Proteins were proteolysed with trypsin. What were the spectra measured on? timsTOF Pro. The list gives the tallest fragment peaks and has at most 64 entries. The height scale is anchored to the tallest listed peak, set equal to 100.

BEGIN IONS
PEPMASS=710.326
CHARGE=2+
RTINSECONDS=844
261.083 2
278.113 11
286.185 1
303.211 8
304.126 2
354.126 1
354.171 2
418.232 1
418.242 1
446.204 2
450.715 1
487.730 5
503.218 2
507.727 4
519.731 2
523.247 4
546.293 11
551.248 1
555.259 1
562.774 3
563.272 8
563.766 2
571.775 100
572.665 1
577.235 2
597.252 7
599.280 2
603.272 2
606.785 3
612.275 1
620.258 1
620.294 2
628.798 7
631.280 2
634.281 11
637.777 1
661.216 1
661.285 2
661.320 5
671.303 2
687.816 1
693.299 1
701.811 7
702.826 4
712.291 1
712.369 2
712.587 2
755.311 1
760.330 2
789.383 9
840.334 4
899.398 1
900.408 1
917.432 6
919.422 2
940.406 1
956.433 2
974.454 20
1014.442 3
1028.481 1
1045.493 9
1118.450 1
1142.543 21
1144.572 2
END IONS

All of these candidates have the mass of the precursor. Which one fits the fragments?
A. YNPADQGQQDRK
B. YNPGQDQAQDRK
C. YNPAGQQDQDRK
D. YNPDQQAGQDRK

(C)
Matched fragment ions of the b and y series: 12 for A, 9 for B, 17 for C and 9 for D.

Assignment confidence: 99%
Ions assigned:
303.211 → y(2) +RK
418.242 → y(3) +D
546.293 → y(4) +Q
661.320 → y(5) +D
789.383 → y(6) +Q
917.432 → y(7) +Q
974.454 → y(8) +G
487.730 → y(8) 2+
1045.493 → y(9) +A
523.247 → y(9) 2+
1142.543 → y(10) +P
571.775 → y(10) 2+
628.798 → y(11) 2+ +N
278.113 → b(2) +YN
446.204 → b(4) +PA
503.218 → b(5) +G
631.280 → b(6) +Q
286.185 → y(2)-NH3
900.408 → y(7)-NH3
450.715 → y(7)-NH3 2+
956.433 → y(8)-H2O
1028.481 → y(9)-NH3
562.774 → y(10)-H2O 2+
563.272 → y(10)-NH3 2+
620.294 → y(11)-NH3 2+
261.083 → b(2)-NH3
701.811 → prec-NH3 2+
354.171 → internal PAGQ